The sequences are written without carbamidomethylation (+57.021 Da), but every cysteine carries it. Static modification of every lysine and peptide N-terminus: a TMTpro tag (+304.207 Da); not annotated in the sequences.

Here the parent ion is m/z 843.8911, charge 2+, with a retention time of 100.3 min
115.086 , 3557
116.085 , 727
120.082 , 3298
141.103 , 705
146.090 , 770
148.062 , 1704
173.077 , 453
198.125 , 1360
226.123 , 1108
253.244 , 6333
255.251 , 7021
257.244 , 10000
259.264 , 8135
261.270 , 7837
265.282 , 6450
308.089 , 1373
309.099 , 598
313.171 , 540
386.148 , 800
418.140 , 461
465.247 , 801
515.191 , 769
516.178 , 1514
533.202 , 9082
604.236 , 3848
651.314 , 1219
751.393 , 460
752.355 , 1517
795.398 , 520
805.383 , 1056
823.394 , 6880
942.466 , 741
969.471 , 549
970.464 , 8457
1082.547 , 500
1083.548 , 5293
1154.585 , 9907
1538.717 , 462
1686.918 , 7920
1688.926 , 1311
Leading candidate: CGETAFIAPQCE
Match probability: 0.99
Alternatives: nothing close
Elemental formula: C65[13C]7H112N16[15N]2O24S2 | Theoretical neutral mass: 1685.7714 Da | Mass error: -2.2 ppm | Explained intensity: 47% | Cleavages seen: 9 of 11 | Observed mass: 1685.768 Da | Cleavage: one end was not made by the enzyme
Annotation: 148.062 = y1 | 308.089 = y2 | 533.202 = y4 | 604.236 = y5 | 465.247 = b1 | 651.314 = b3 | 752.355 = b4 | 823.394 = b5 | 970.464 = b6 | 1083.548 = b7 | 1154.585 = b8 | 418.140 = y3-H2O | 515.191 = y4-H2O | 516.178 = y4-NH3 | 805.383 = b5-H2O | 795.398 = a5 | 942.466 = a6 | 386.148 = int(PQC) | 120.082 = imm F

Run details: Sample from Cricetulus griseus. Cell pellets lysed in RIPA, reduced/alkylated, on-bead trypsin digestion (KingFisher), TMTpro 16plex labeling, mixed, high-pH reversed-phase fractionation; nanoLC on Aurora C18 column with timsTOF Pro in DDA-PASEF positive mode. Experimental condition: run type: fraction series; strain: CHO-K1 GS; material: cells; extract: tryptic peptides, high pH reversed-phase fraction; fraction: fraction 1. The proteins underwent trypsin digestion. Which instrument? timsTOF Pro.